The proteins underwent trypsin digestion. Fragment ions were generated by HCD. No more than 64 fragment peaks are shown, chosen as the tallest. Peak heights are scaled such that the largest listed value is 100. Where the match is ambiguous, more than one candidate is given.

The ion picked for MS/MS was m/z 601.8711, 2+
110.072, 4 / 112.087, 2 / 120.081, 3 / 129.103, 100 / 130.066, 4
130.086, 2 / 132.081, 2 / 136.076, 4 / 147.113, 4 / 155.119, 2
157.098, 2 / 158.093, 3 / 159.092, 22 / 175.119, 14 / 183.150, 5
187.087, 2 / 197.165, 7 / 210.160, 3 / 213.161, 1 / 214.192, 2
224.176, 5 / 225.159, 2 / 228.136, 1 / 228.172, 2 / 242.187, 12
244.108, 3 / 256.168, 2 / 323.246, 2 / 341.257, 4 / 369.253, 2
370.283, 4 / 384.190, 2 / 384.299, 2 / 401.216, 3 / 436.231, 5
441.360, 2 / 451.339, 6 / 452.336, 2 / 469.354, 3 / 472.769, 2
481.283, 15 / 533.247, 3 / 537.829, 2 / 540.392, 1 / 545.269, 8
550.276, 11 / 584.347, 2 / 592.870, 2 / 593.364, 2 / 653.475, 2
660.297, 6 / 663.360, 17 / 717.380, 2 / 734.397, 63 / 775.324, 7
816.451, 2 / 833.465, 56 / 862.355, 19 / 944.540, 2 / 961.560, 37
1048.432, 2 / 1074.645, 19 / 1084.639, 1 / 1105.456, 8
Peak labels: 175.119 (y1), 436.231 (y4), 550.276 (y5), 663.360 (y6), 833.465 (y8), 961.560 (y9), 481.283 (y9^2), 1074.645 (y10), 537.829 (y10^2), 242.187 (b2), 370.283 (b3), 540.392 (b5), 653.475 (b6), 158.093 (y1-NH3), 533.247 (y5-NH3), 944.540 (y9-NH3), 472.769 (y9-NH3^2), 224.176 (b2-H2O), 225.159 (b2-NH3), 214.192 (a2), 592.870 (parent-H2O^2), 593.364 (parent-NH3^2), 228.136 (IN internal), 112.087 (R-NH3 immonium), 120.081 (F immonium)
Suggested sequence: KIKIGINGFGR 0.98
Modified residues: none | Formula: C55H95N17O13 | Calculated monoisotopic mass: 1201.7295 Da | Intensity explained: 41% | Cleavages seen: 7 of 10 | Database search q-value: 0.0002 | Precursor neutral mass: 1201.728 Da
Probably co-isolated: VGWSDDGSPER, 2+, precursor 602.76. Ions: 157.098 (b2), 401.216 (y3), 545.269 (y5), 660.297 (y6), 775.324 (y7), 862.355 (y8), 1048.432 (y9), 1105.456 (y10)